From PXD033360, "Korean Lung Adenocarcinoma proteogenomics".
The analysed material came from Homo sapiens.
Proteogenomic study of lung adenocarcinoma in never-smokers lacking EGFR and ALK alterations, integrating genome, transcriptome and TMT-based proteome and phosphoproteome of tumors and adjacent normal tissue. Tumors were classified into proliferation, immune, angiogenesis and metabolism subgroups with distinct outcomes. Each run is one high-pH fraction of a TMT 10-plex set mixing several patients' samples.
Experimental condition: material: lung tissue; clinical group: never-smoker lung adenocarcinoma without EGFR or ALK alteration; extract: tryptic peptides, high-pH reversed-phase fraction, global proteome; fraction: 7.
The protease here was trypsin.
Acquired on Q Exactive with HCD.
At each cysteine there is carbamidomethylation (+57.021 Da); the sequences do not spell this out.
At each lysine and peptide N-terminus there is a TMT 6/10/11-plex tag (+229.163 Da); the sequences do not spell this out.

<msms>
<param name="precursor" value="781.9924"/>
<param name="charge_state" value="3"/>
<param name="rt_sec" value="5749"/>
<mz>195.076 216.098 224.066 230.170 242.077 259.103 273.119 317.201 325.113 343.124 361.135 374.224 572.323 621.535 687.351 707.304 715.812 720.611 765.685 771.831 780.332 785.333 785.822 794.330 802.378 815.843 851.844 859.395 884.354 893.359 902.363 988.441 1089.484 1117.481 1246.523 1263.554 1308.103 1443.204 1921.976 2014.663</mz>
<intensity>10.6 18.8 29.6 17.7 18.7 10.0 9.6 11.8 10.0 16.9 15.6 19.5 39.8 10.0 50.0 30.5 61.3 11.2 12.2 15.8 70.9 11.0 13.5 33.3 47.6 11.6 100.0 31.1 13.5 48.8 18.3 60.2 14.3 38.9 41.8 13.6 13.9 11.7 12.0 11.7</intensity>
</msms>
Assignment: SGPTDDGEEEM(+15.99)EEDTVTNGS
Estimated confidence: 90%
Close rivals: nothing close
Monoisotopic mass: 2342.9383 Da | Mass error: +7.3 ppm | Share of listed intensity explained: 39% | Backbone bonds with an ion: 9 of 19 | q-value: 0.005 | Species: Homo sapiens | Neutral mass: 2342.955 Da | Stretches of unproven order: P3-T4, M11-S20
Fragment ions: 317.20 = b1; 374.22 = b2; 572.32 = b4; 687.35 = b5; 802.38 = b6; 859.40 = b7; 988.44 = b8; 1117.48 = b9; 1246.52 = b10; 259.10 = y3-H2O; 361.14 = y4-NH3; 1089.48 = a9; 273.12 = internal TNG; 230.17 = whole tag